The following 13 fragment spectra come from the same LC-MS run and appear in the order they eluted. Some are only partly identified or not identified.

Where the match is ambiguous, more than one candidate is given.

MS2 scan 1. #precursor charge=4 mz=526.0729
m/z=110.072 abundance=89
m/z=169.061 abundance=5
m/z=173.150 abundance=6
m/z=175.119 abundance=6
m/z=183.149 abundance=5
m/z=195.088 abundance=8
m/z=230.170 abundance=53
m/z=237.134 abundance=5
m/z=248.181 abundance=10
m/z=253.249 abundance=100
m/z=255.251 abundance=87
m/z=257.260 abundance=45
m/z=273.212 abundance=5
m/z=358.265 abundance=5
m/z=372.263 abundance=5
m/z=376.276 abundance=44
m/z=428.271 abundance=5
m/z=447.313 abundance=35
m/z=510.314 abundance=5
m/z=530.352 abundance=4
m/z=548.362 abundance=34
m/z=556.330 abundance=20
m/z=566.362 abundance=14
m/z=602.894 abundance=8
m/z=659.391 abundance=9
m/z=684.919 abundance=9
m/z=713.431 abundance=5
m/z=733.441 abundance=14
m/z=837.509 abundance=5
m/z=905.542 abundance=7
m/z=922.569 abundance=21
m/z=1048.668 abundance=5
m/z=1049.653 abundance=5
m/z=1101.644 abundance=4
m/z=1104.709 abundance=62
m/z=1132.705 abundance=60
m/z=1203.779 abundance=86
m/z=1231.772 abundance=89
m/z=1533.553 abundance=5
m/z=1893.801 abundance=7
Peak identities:
b10: 1231.772
imm(H): 110.072
a10: 1203.779
a9: 1104.709
b9: 1132.705
intact tag: 230.170
y1: 376.276
y2: 447.313
y3: 548.362
b7: 922.569
b4: 556.330
y5: 733.441
y4-NH3: 659.391
b11 2+: 684.919
internal HG: 195.088
b7-NH3: 905.542
internal VH: 237.134
b2: 428.271
y14 2+: 837.509
y1-H2O: 358.265
b8 2+: 510.314
b12 2+: 713.431
y3-H2O: 530.352
Candidate peptides:
#1 [+229.1629]-PTAGPLRPIVHGQTAK[+229.1629] 99%

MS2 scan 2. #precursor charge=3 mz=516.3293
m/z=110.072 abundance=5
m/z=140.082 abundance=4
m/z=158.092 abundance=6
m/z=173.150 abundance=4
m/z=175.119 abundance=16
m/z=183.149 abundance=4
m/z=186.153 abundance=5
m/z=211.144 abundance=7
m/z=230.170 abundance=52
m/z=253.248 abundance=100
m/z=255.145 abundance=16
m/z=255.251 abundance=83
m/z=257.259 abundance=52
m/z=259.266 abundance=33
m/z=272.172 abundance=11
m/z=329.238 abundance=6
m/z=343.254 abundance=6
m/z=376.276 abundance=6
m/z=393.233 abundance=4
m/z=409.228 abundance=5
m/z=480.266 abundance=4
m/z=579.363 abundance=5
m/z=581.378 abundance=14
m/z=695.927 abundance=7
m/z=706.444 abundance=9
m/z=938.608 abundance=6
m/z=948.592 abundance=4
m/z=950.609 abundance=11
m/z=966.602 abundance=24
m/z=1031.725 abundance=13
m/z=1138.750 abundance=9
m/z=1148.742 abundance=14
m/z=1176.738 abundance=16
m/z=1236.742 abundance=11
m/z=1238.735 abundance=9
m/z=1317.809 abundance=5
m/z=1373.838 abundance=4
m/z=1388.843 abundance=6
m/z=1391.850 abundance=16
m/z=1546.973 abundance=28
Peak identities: -
Candidate peptides: unknown

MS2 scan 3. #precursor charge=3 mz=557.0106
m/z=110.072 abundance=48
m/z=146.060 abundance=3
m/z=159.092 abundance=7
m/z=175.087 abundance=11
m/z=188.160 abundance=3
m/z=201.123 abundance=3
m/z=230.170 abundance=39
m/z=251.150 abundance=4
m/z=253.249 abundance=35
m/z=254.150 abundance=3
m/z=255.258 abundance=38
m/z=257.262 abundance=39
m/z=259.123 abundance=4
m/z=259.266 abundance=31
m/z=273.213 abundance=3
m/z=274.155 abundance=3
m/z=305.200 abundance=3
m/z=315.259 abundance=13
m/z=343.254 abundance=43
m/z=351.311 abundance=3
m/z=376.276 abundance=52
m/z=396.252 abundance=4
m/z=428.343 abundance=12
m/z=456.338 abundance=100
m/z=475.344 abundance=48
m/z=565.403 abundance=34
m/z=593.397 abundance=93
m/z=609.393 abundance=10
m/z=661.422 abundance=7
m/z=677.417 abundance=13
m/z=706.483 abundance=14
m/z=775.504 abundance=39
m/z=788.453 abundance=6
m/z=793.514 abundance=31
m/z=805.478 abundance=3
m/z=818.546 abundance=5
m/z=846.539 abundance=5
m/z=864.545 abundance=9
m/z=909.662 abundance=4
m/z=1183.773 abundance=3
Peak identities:
b2: 456.338
b3: 593.397
y1: 376.276
y2: 475.344
imm(H): 110.072
b1: 343.254
b5-H2O: 775.504
intact tag: 230.170
a3: 565.403
b5: 793.514
b4: 706.483
a1: 315.259
y3: 677.417
a2: 428.343
b6: 864.545
imm(W): 159.092
y4-NH3: 788.453
b6-H2O: 846.539
internal LH: 251.150
internal LS: 201.123
y4: 805.478
Candidate peptides:
#1 [+229.1629]-LLHLSAQW[+15.9949]VK[+229.1629] 75%

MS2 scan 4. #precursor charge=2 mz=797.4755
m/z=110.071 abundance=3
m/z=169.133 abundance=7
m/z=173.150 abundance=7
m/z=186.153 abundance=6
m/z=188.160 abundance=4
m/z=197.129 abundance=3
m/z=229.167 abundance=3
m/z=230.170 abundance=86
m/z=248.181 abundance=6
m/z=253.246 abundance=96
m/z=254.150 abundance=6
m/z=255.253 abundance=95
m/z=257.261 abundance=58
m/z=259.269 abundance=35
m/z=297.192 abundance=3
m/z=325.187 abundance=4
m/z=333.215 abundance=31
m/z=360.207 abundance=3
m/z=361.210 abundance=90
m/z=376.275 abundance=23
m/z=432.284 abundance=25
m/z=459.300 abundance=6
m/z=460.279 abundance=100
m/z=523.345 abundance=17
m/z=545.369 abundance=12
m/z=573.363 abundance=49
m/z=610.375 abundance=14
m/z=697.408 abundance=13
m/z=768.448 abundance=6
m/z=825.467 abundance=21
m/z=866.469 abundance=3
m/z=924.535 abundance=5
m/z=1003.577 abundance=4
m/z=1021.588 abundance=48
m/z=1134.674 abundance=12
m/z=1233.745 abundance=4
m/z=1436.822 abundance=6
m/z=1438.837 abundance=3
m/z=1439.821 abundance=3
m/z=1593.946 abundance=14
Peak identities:
b2: 460.279
b1: 361.210
intact tag: 230.170
b3: 573.363
y8: 1021.588
a1: 333.215
a2: 432.284
y1: 376.275
y6: 825.467
y2: 523.345
prec: 1593.946
y3: 610.375
y4: 697.408
a3: 545.369
y9: 1134.674
internal PV-CO: 169.133
y5: 768.448
internal PVG: 254.150
y7: 924.535
internal PVGA: 325.187
y10: 1233.745
y8-H2O: 1003.577
internal PV: 197.129
Candidate peptides:
#1 [+229.1629]-MVLPVGASSFK[+229.1629] 99%

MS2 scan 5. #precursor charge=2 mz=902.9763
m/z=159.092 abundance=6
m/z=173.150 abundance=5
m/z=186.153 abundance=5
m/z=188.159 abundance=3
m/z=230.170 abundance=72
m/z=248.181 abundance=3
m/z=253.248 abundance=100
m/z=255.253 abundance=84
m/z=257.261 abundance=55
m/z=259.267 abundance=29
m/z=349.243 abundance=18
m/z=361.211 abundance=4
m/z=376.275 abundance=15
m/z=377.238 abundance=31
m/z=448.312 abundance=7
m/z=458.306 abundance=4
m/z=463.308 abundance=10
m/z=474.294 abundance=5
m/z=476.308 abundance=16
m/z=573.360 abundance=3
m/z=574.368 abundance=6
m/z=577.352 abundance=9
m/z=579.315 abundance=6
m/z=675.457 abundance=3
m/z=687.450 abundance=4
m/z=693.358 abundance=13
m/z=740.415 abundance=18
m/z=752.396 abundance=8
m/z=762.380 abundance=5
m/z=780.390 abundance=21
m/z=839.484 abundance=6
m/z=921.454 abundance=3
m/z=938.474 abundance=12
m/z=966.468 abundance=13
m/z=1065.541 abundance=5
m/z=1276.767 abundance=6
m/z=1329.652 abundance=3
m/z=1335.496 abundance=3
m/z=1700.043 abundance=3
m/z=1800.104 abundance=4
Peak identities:
intact tag: 230.170
b1: 377.238
b5: 780.390
y4: 740.415
a1: 349.243
b2: 476.308
y1: 376.275
b4: 693.358
b6: 966.468
a6: 938.474
y2: 463.308
y3: 577.352
a5: 752.396
a2: 448.312
y5: 839.484
b3: 579.315
imm(W): 159.092
b7: 1065.541
b5-H2O: 762.380
y9: 1329.652
Candidate peptides:
#1 [+229.1629]-FVCNSWVYNSK[+229.1629] 90%

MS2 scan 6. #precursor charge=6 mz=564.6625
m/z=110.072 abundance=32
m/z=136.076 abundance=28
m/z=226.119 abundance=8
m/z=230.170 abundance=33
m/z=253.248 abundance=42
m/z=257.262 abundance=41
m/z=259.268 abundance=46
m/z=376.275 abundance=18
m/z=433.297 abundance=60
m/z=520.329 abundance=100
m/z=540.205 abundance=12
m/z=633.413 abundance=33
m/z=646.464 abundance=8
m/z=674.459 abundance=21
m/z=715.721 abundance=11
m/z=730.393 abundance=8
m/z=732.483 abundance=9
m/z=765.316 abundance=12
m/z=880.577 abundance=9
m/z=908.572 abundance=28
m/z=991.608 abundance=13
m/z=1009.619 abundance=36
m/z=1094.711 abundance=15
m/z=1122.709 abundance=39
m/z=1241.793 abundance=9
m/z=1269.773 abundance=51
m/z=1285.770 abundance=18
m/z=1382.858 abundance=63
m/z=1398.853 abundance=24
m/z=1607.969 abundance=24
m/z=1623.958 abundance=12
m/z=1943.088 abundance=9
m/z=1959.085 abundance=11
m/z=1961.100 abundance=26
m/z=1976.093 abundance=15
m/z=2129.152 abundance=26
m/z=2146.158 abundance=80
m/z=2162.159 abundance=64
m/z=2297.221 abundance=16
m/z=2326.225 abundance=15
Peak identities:
y3: 520.329
y2: 433.297
y4: 633.413
intact tag: 230.170
b2: 674.459
y1: 376.275
y5: 732.483
a2: 646.464
Candidate peptides:
#1 [+229.1629]-SK[+229.1629]PRTLFLPQC[+45.9877]TDADFILVVLSGK[+229.1629] as its M+1 isotope 90%

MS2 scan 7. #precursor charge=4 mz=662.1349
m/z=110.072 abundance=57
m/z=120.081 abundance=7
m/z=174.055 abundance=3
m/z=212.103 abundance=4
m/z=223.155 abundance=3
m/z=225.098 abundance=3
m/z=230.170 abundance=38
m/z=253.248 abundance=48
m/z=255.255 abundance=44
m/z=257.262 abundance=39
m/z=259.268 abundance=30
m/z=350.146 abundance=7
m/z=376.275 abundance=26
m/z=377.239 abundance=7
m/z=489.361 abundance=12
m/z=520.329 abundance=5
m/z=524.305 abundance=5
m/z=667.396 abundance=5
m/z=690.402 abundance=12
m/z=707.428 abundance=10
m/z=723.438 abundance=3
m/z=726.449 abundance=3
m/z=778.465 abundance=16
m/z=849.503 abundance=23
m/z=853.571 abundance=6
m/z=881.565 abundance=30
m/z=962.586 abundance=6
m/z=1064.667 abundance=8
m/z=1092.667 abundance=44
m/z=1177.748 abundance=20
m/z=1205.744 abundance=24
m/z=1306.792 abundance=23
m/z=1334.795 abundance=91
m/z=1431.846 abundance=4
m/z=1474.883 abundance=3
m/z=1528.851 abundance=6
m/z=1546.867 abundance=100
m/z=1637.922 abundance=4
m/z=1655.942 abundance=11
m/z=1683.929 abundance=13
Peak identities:
b9: 1546.867
b7: 1334.795
imm(H): 110.072
b5: 1092.667
intact tag: 230.170
b3: 881.565
y1: 376.275
b6: 1205.744
y5: 849.503
a7: 1306.792
a6: 1177.748
y4: 778.465
b10: 1683.929
y2: 489.361
y3-NH3: 690.402
a10: 1655.942
y3: 707.428
a5: 1064.667
b1: 377.239
internal PDH: 350.146
imm(F): 120.081
a3: 853.571
y6: 962.586
b9-H2O: 1528.851
b2: 524.305
b8: 1431.846
internal PN: 212.103
Candidate peptides:
#1 [+229.1629]-FFK[+229.1629]PNLEPDHLAAW[+31.9898]LK[+229.1629] 90%

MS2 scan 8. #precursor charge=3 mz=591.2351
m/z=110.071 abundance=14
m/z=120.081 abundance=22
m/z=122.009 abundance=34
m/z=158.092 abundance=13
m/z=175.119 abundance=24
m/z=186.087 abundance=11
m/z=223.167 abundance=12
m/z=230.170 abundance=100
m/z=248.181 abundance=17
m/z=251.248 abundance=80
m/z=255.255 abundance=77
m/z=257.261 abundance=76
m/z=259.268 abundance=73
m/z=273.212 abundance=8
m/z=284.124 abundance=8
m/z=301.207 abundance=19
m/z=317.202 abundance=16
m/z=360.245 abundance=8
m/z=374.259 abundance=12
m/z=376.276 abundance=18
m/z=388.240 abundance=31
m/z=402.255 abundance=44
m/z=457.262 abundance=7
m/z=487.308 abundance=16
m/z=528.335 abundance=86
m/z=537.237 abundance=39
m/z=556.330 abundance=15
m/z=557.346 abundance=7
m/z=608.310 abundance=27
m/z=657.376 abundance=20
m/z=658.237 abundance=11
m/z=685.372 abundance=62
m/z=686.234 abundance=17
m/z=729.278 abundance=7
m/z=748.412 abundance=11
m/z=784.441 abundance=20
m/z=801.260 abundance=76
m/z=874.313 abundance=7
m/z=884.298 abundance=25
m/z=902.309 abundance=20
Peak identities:
intact tag: 230.170
b5: 801.260
b3: 537.237
b2: 388.240
y3: 608.310
b6-H2O: 884.298
b6: 902.309
y1: 376.276
b4: 686.234
b1: 317.202
a4: 658.237
a2: 360.245
a6: 874.313
Candidate peptides:
#1 [+229.1629]-SAC[+45.9877]C[+45.9877]DTC[+45.9877]LC[+45.9877]T[-18.0106]K[+229.1629] 40%

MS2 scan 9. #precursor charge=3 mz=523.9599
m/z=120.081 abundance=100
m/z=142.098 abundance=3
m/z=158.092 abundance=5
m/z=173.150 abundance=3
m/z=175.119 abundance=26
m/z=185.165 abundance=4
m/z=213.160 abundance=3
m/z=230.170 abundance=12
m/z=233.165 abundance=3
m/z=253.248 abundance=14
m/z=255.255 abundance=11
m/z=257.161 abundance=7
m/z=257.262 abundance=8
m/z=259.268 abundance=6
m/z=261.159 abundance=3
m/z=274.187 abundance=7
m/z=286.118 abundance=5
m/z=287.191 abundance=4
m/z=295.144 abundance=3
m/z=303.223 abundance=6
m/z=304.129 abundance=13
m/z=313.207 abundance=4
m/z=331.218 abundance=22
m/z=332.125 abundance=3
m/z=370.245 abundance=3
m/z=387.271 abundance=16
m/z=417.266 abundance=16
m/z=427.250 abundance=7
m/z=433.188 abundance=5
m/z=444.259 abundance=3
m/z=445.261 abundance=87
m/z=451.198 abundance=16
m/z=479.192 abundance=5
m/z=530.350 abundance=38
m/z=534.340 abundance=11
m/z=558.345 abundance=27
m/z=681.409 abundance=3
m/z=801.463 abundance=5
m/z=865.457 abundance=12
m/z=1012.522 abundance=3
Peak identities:
imm(F): 120.081
b2: 445.261
a3: 530.350
b3: 558.345
y1: 175.119
b1: 331.218
a2: 417.266
y3: 387.271
y7: 865.457
intact tag: 230.170
y4: 534.340
y2: 274.187
b2-H2O: 427.250
y2-NH3: 257.161
a1: 303.223
y1-NH3: 158.092
internal FSN[-17.0265]F: 479.192
internal LV-CO: 185.165
internal IF: 261.159
y3-NH3: 370.245
y5: 681.409
internal IF-CO: 233.165
internal LV: 213.160
internal FF: 295.144
y8: 1012.522
internal FSN[-17.0265]: 332.125
Candidate peptides:
#1 [+229.1629]-TNIFSN[-17.0265]FFLVR 75%

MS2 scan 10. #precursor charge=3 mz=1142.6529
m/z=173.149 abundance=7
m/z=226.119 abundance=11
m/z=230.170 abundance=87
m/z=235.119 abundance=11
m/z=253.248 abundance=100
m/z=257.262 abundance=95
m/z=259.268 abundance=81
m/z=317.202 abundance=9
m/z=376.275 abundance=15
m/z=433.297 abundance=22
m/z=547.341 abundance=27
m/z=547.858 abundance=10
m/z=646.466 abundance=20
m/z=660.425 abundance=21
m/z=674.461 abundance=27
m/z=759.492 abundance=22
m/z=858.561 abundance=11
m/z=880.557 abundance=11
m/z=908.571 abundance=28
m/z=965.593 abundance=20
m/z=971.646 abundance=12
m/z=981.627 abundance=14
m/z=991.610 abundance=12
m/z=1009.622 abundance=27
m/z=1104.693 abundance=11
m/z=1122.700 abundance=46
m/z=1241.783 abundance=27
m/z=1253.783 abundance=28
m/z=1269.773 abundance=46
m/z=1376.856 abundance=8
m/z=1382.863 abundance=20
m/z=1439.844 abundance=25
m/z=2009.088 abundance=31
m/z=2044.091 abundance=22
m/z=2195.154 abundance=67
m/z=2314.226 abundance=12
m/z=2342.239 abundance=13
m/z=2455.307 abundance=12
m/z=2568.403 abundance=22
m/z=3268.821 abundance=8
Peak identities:
intact tag: 230.170
b15: 2195.154
b6: 1122.700
b7: 1269.773
b13: 2009.088
b4: 908.571
a7: 1241.783
b5: 1009.622
y3: 547.341
b2: 674.461
y2: 433.297
y16: 2044.091
b18: 2568.403
y5: 759.492
y4: 660.425
b8: 1382.863
a2: 646.466
y1: 376.275
a5: 981.627
b16: 2342.239
a16: 2314.226
b17: 2455.307
b5-H2O: 991.610
y7: 971.646
internal PQ: 226.119
internal PH: 235.119
y6: 858.561
b6-H2O: 1104.693
b1: 317.202
Candidate peptides:
#1 [+229.1629]-SK[+229.1629]PHTLFLPQYTDADFILVVLNGK[+229.1629] + a sodium ion in place of a proton (+21.982 Da) (site open) 90%

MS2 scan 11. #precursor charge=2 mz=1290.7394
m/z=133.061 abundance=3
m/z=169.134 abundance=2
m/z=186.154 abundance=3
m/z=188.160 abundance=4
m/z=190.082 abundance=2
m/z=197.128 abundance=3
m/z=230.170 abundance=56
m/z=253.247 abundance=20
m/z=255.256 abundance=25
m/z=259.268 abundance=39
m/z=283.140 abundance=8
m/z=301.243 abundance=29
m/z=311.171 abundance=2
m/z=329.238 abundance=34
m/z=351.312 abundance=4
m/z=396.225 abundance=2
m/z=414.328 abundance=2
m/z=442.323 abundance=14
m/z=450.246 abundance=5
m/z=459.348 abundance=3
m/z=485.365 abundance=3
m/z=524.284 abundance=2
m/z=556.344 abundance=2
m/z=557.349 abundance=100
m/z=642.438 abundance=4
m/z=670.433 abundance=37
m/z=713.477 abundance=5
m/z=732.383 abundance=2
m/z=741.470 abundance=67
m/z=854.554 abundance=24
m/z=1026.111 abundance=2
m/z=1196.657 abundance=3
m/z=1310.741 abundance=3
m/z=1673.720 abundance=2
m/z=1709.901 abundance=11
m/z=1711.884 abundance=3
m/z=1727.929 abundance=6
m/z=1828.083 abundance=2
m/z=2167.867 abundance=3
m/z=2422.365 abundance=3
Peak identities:
b3: 557.349
b5: 741.470
intact tag: 230.170
b4: 670.433
b1: 329.238
a1: 301.243
b6: 854.554
b2: 442.323
y16-NH3: 1709.901
internal PGQ: 283.140
a5: 713.477
a4: 642.438
y1: 133.061
internal PV: 197.128
a2: 414.328
internal PGQLQ: 524.284
internal PVN: 311.171
internal PGQL: 396.225
internal PV-CO: 169.134
y2: 190.082
Candidate peptides:
#1 [+229.1629]-VLDLAIPVNRPGQLQSFLLSGN 45%
#2 [+229.1629]-VLDLAIPVNRPGQIQSFLLSGN 45%
These differ only by I and L, which have the same mass.

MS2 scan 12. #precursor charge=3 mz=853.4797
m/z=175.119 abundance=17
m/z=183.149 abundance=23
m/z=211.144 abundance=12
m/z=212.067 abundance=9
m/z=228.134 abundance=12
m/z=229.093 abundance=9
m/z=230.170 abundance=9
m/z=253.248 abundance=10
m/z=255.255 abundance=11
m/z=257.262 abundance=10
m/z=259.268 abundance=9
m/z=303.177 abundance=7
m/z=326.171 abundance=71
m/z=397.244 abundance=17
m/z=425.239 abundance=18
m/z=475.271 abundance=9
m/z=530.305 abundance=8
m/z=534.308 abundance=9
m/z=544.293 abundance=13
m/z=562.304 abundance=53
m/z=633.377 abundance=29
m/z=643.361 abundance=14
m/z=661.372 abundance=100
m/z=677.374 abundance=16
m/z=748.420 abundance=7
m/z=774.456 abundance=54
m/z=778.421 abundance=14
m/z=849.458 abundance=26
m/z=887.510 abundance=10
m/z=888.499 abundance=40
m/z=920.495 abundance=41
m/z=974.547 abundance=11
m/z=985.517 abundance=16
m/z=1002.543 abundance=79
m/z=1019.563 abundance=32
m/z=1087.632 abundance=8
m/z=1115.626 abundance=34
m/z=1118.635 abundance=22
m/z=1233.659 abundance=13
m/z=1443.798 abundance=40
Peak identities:
b5: 661.372
b8: 1002.543
internal PLD: 326.171
b6: 774.456
b4: 562.304
y8: 920.495
b7: 888.499
y13: 1443.798
b9: 1115.626
y9: 1019.563
a5: 633.377
y7: 849.458
internal LP-CO: 183.149
y10: 1118.635
internal PLDV: 425.239
y1: 175.119
y5: 677.374
b8-NH3: 985.517
y6: 778.421
b5-H2O: 643.361
b4-H2O: 544.293
y11: 1233.659
internal IN: 228.134
internal LP: 211.144
a8: 974.547
b3: 475.271
internal NN: 229.093
intact tag: 230.170
a4: 534.308
a9: 1087.632
y4: 530.305
y2: 303.177
Candidate peptides:
#1 [+229.1629]-GTSSVINNLPLDVVAATFNLQR 99%

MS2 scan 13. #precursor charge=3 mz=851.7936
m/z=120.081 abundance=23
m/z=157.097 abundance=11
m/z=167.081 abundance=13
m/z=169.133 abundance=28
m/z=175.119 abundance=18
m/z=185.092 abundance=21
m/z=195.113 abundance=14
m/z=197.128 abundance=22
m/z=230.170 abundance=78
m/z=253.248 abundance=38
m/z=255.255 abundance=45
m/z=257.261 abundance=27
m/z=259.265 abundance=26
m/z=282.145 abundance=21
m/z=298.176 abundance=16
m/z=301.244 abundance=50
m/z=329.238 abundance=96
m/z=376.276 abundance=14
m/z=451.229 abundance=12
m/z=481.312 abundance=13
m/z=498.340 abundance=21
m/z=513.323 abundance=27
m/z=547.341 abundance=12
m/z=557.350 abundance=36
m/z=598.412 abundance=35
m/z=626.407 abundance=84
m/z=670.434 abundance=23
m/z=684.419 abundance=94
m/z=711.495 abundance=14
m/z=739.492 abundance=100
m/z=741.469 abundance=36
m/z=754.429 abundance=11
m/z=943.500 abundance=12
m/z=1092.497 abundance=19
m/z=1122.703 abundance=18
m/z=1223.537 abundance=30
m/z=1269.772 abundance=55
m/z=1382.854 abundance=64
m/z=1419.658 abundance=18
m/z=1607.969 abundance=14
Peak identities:
b5: 739.492
b1: 329.238
y5: 684.419
b4: 626.407
intact tag: 230.170
a1: 301.244
a4: 598.412
y10: 1223.537
internal PV-CO: 169.133
b3: 513.323
internal PV: 197.128
internal PPS: 282.145
y4: 498.340
internal PS: 185.092
y9: 1092.497
y1: 175.119
y12: 1419.658
internal PSL: 298.176
a5: 711.495
internal PP: 195.113
y4-NH3: 481.312
internal PS-H2O: 167.081
y8: 943.500
internal PS-CO: 157.097
Candidate peptides:
#1 [+229.1629]-VPSLLIPPSPVMC[+45.9877]GSDWPLLR as its M+1 isotope 90%

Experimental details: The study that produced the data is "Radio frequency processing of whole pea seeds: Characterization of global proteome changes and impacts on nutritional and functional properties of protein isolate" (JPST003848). Sample from Lathyrus oleraceus subsp. oleraceus. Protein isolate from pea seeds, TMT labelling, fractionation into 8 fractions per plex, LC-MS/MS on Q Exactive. Experimental condition: material: seed protein isolate. The proteins were cleaved with trypsin. Spectra were acquired on Q Exactive.